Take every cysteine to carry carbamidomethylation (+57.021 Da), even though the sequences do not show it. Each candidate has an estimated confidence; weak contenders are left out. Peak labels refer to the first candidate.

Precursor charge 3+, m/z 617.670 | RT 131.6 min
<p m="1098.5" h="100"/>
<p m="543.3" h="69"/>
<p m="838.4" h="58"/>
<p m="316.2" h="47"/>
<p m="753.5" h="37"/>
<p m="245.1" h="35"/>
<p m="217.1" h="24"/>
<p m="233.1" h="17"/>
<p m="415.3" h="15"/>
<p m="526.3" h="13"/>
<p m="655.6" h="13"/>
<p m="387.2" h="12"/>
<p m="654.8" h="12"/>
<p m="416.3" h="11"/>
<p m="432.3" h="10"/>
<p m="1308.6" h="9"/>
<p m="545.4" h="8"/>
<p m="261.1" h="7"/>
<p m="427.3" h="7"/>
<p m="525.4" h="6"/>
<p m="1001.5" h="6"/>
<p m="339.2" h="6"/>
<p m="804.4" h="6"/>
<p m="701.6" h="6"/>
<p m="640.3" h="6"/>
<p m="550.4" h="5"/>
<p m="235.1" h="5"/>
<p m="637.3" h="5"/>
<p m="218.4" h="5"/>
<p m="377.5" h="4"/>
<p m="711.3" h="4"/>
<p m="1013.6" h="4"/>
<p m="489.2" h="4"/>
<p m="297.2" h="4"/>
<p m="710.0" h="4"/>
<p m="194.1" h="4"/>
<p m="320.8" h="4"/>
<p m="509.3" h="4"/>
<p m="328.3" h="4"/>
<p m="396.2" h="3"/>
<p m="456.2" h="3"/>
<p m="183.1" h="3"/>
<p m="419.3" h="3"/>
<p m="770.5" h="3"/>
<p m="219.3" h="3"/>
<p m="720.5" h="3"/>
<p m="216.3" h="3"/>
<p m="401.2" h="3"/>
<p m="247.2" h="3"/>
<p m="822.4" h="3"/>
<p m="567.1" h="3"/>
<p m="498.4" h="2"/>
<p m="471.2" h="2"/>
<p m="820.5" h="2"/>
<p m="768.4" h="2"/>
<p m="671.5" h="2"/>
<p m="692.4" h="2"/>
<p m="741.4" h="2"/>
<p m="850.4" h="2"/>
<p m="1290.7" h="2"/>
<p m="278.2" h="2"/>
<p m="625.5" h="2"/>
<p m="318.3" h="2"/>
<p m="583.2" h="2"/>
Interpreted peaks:
489.2	y5
741.4	y7 +HD
838.4	y8 +P
1001.5	y9 +Y
1098.5	y10 +P
1308.6	y12 +PL
654.8	y12²⁺
768.4	y14²⁺ +VQ
245.1	b2 +PF
316.2	b3 +A
415.3	b4 +V
543.3	b5 +Q
640.3	b6 +P
753.5	b7 +L
850.4	b8 +P
1013.6	b9 +Y
471.2	y5-H2O
820.5	y8-H2O
525.4	b5-H2O
526.3	b5-NH3
387.2	a4
217.1	a2 or y2-NH3
Top candidate: PFAVQPLPYPHDALASK
Match confidence: 99%
Modified residues: none
Chemical formula: C88H131N21O23
Matched intensity: 71%
Cleavages seen: 10 of 16
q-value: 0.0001
Residues whose order the peaks leave open: P1-F2, H11-D12, A13-K17

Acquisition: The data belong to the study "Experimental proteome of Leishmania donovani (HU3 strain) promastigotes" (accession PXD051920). The sample derives from Leishmania donovani. The protease used was trypsin. The instrument in this experiment was LTQ Orbitrap Velos. Fragment masses are of low resolution, good to about 0.5 m/z.